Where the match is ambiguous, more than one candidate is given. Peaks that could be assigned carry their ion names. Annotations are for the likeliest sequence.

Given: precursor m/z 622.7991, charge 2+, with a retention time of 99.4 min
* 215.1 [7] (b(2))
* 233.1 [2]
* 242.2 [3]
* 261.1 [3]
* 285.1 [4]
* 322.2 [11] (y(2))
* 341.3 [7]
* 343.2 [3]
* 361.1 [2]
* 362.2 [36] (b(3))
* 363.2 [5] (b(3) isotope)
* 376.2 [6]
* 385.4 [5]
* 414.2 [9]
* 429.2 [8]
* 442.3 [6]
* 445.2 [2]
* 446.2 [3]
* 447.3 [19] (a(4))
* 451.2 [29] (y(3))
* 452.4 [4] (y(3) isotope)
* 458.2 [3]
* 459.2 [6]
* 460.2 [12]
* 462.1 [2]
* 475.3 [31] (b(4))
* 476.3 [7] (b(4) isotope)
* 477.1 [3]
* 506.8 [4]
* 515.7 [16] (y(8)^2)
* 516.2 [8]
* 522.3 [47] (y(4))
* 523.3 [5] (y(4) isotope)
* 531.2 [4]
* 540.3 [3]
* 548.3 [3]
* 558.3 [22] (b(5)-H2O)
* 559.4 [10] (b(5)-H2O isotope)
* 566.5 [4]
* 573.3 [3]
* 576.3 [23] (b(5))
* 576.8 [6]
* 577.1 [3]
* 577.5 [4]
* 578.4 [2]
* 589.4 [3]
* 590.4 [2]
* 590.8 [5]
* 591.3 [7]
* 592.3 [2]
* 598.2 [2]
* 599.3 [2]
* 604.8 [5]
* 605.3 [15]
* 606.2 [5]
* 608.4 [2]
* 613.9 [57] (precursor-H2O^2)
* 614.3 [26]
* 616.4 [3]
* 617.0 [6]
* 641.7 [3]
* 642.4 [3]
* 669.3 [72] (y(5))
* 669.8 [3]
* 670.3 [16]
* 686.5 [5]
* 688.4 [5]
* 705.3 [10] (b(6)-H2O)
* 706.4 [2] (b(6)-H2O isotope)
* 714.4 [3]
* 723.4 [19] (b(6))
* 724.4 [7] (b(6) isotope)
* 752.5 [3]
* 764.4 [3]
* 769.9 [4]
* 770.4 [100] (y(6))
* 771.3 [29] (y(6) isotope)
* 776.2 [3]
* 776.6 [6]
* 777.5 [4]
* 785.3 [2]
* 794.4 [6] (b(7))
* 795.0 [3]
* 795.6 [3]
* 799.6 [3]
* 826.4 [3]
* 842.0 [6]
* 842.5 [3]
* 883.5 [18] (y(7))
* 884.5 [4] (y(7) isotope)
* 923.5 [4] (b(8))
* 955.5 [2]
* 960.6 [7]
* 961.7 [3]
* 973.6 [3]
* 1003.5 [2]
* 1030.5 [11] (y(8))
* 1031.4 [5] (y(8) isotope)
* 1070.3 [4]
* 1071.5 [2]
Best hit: VDFLTFAEM(ox)R (near certain, 99%)
PTMs: oxidation on M9; Matched intensity: 65%; Bonds covered: 7 of 9; Source protein: EF-hand domain-containing protein (AB1Y20_002541, A0AB34JC44); Location: 83-92; Taxon: Prymnesium parvum; Stretches of unproven order: V1-D2, M9-R10

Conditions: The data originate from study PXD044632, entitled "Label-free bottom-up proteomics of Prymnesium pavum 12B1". Source organism: Prymnesium parvum. Sample details: strain: 12B1; material: lyophilized cell pellet; extract: tryptic peptides (urea/SDS lysate). The protein sample was treated with trypsin for digestion. The instrument was Orbitrap Fusion, and the fragmentation method was CID. The fragment scans are low resolution (about ±0.5 m/z).